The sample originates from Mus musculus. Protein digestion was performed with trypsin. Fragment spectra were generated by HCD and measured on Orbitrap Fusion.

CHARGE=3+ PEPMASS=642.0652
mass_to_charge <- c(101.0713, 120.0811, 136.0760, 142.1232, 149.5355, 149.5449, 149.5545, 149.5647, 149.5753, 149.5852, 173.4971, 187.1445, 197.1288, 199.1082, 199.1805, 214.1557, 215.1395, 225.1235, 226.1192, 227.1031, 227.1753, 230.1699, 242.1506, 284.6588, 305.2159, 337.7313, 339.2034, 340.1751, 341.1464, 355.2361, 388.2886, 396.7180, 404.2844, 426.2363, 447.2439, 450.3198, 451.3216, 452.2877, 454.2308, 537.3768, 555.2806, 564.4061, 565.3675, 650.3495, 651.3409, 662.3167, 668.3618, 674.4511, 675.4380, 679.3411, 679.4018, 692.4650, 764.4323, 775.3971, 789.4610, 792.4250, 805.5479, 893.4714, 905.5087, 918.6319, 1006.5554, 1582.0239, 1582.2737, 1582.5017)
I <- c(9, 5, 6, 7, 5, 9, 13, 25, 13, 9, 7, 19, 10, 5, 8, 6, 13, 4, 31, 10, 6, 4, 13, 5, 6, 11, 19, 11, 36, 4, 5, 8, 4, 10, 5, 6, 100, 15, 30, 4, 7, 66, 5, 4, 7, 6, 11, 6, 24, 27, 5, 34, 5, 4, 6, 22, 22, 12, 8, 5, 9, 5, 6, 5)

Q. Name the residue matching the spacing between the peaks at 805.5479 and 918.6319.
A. The gap equals 113.0840 and corresponds to leucine or isoleucine (L/I), which has a residue mass of 113.0841.

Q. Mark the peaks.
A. y1 451.3216 | y2 564.4061 | y3 692.4650 | y4 805.5479 | y5 918.6319 | b2 215.1395 | b5 555.2806 | b6 668.3618 | b8 893.4714 | b9 1006.5554 | y3-H2O 674.4511 | y3-NH3 675.4380 | b2-H2O 197.1288 | b6-H2O 650.3495 | b6-NH3 651.3409 | a2 187.1445 | internal TP 199.1082 | internal IL-CO 199.1805 | internal QI-CO 214.1557 | internal PQ 226.1192 | internal PE 227.1031 | internal IL 227.1753 | internal QI 242.1506 | internal LPQ 339.2034 | internal PEN 341.1464 | internal QIL 355.2361 | internal LPQI 452.2877 | internal PENL 454.2308 | internal PQILL 565.3675 | internal PENLPQ 679.3411 | imm. Q 101.0713 | whole tag 305.2159

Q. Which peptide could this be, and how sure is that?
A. ITPENLPQILLQLK[TMTpro], confident

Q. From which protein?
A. Matrin-3 (Matr3, Q8K310), residues 133 to 146 (not unique: other genes encoding it, 1).

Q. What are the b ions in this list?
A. b2, b5, b6, b8 and b9.

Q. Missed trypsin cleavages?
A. Count: 0.